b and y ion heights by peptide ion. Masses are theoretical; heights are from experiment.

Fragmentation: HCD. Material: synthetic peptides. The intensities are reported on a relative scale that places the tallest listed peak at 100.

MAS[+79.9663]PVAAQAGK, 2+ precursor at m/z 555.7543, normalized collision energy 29
545.304  100 (y6), 741.425  95 (y8), 371.216  57 (y8++), 370.083  42 (b3), 644.373  37 (y7),
203.085  30 (b2), 474.267  28 (y5), 275.171  17 (y3), 908.424  16 (y9), 403.230  13 (y4),
204.134  12 (y2), 147.113  7 (y1), 979.461  7 (y10), 566.204  4 (b5), 490.234  2 (y10++)

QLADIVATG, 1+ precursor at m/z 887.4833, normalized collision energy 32
428.214  100 (b4), 242.150  56 (b2), 541.298  49 (b5), 313.187  37 (b3), 640.366  18 (b6)

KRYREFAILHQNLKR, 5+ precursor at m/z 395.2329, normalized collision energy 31
398.233  100 (y6++), 476.262  71 (b7++), 658.399  36 (y5), 532.804  33 (b8++), 175.119  30 (y1),
454.775  24 (y7++), 530.341  20 (y4), 303.214  18 (y2), 440.743  15 (b6++), 589.346  14 (b9++),
265.824  11 (y6+++), 367.209  11 (b5++), 416.298  7 (y3), 657.875  7 (b10++), 329.703  6 (y5++),
317.843  5 (b7+++), 303.519  4 (y7+++), 438.919  4 (b10+++), 208.653  3 (y3++), 481.605  3 (b11+++),
519.620  3 (b12+++), 795.458  3 (y6), 302.688  2 (b4++), 951.516  2 (b7), 546.835  1 (y9++)

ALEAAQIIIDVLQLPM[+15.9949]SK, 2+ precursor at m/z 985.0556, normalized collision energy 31
478.233  100 (y4), 697.388  29 (b7), 1272.723  28 (y11), 584.304  27 (b6), 314.171  26 (b3),
456.245  26 (b5), 185.128  25 (b2), 591.317  23 (y5), 385.208  20 (b4), 1159.639  20 (y10),
1046.555  16 (y9), 719.376  14 (y6), 810.472  11 (b8), 832.460  11 (y7), 1385.807  9 (y12),
147.113  7 (y1), 931.528  7 (y8), 234.145  6 (y2), 381.180  4 (y3), 923.556  4 (b9),
1038.583  4 (b10), 1513.866  4 (y13), 1137.651  3 (b11), 1584.903  3 (y14)

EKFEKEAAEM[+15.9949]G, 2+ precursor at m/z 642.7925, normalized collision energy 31
223.075  100 (y2), 1027.440  71 (y9), 405.213  40 (b3), 1062.510  40 (b9), 605.276  31 (b10++),
751.329  25 (y7), 933.468  25 (b8), 578.271  24 (y10++), 880.372  22 (y8), 258.145  21 (b2),
352.117  18 (y3), 534.256  15 (b4), 423.154  12 (y4), 862.430  12 (b7), 531.759  11 (b9++),
494.192  9 (y5), 662.351  8 (b5)

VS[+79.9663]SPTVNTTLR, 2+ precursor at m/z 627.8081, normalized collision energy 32
901.510  100 (y8), 451.259  74 (y8++), 604.341  66 (y5), 804.457  45 (y7), 703.410  39 (y6),
988.542  16 (y9), 490.298  13 (y4), 175.119  9 (y1), 389.251  7 (y3), 494.775  5 (y9++),
288.203  4 (y2), 267.074  3 (b2), 1155.541  2 (y10)

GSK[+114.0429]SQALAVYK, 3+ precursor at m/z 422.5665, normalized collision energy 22
480.282  100 (y4), 593.366  52 (y5), 664.403  44 (y6), 673.326  44 (b6), 409.245  25 (y3),
310.176  24 (y2), 297.186  14 (y5++), 602.289  12 (b5), 337.167  10 (b6++), 561.319  8 (y9++),
147.113  7 (y1), 301.648  7 (b5++), 387.199  7 (b3), 240.644  5 (y4++), 145.061  4 (b2),
474.231  4 (b4), 393.709  3 (b7++), 786.410  3 (b7), 237.619  2 (b4++), 332.705  2 (y6++),
440.250  2 (y8++), 604.835  2 (y10++), 792.461  2 (y7), 879.493  2 (y8), 429.227  1 (b8++),
857.448  1 (b8)

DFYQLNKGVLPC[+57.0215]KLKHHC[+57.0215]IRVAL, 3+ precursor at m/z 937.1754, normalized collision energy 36
868.482  100 (y7), 816.453  98 (y13++), 1005.541  95 (y8), 263.103  87 (b2), 951.040  53 (y16++),
731.423  45 (y6), 426.166  44 (b3), 1133.636  42 (y9), 1072.109  33 (y18++), 872.995  31 (y14++),
1015.087  26 (y17++), 1128.651  24 (y19++), 554.225  22 (b4), 1246.720  20 (y10), 458.309  19 (y4),
503.274  17 (y8++), 434.745  15 (y7++), 571.393  12 (y5), 1631.898  12 (y13), 567.322  10 (y9++),
667.309  9 (b5), 966.468  8 (b8), 623.864  7 (y10++), 687.911  7 (y11++), 1065.536  7 (b9),
922.529  6 (y15++), 767.927  5 (y12++), 838.945  5 (b14++), 1178.620  5 (b10), 1374.815  5 (y11)

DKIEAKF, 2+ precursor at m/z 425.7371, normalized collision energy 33
166.086  100 (y1), 244.129  63 (b2), 294.181  54 (y2), 365.218  51 (y3), 607.345  46 (y5),
494.261  35 (y4), 357.213  33 (b3), 368.224  30 (y6++), 557.293  18 (b5), 486.256  17 (b4),
685.388  7 (b6), 343.198  3 (b6++), 304.176  2 (y5++)

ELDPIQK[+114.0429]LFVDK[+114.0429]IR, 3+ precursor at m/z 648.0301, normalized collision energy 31
792.965  100 (y11++), 744.436  99 (y5), 891.505  98 (y6), 645.368  87 (y4), 850.478  38 (y12++),
1004.589  32 (y7), 530.341  23 (y3), 623.867  21 (y8++), 175.119  18 (y1), 687.896  17 (y9++),
288.203  11 (y2), 372.722  11 (y5++), 243.134  10 (b2), 696.356  9 (b6), 358.161  8 (b3),
446.256  8 (y6++), 1246.727  8 (y8), 938.494  7 (b7), 649.361  5 (b10++), 568.298  4 (b5),
1374.785  4 (y9), 323.188  2 (y4++)